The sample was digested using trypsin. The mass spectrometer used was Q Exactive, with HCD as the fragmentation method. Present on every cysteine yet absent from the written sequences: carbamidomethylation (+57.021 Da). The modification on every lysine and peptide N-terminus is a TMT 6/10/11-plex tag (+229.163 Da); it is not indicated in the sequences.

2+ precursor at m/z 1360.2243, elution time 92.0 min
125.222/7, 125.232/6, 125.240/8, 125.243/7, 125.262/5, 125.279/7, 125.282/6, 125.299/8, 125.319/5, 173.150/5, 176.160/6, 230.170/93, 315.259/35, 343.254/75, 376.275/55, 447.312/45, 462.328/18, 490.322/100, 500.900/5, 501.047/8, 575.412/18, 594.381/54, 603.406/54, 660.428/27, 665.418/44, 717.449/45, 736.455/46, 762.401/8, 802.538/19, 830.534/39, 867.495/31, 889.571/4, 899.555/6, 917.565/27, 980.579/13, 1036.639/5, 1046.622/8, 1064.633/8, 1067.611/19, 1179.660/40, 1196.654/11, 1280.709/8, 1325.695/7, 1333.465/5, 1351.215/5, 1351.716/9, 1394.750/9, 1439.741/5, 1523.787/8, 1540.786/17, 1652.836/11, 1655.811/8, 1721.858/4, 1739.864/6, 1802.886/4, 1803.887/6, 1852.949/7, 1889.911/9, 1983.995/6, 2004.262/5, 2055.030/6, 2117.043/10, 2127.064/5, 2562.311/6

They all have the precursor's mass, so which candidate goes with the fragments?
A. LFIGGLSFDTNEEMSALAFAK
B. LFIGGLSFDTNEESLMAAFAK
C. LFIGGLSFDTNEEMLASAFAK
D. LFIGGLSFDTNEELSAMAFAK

B, sequence LFIGGLSFDTNEESLMAAFAK.

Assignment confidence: 0.99
Peak identities:
cleaved tag	230.170
a1+	315.259
b1+	343.254
y1+	376.275
y2+	447.312
a2+	462.328
b2+	490.322
a3+	575.412
y3+	594.381
b3+	603.406
b4+	660.428
y4+	665.418
b5+	717.449
y5+	736.455
a6+	802.538
b6+	830.534
y6+	867.495
a7+	889.571
b7-H2O+	899.555
b7+	917.565
y7+	980.579
a8+	1036.639
b8-H2O+	1046.622
b8+	1064.633
y8+	1067.611
b9+	1179.660
y9+	1196.654
b10+	1280.709
y10+	1325.695
parent-H2O++	1351.215
parent-NH3++	1351.716
b11+	1394.750
y11+	1439.741
b12+	1523.787
y12+	1540.786
b13+	1652.836
y13+	1655.811
b14-H2O+	1721.858
b14+	1739.864
y14+	1802.886
y14+ iso1	1803.887
b15+	1852.949
y15+	1889.911
b16+	1983.995
b17+	2055.030
y18+	2117.043